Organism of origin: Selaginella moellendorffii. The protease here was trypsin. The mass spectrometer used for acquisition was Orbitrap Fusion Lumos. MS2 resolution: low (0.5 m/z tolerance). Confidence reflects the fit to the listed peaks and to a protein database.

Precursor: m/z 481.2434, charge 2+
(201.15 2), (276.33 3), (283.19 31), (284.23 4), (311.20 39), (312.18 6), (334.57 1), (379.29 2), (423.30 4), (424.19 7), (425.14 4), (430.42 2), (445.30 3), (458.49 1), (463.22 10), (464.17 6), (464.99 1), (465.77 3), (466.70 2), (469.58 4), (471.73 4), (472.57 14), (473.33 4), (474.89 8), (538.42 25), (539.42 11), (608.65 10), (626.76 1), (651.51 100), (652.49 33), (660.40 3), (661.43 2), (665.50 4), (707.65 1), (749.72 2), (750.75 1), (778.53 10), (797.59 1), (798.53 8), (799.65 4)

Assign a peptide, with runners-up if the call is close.
YFLDFTR
Match probability: 99%

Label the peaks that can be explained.
y2 = 276.33 | y3 = 423.30 | y4 = 538.42 | y5 = 651.51 | y6 = 798.53 | b2 = 311.20 | a2 = 283.19 | precursor-H2O^2 = 472.57 | y5+i = 652.49 | y6+i = 799.65

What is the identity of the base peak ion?
m/z: 651.51 | Ion: y5 | Description: the last 5 residues (LDFTR), charge 1+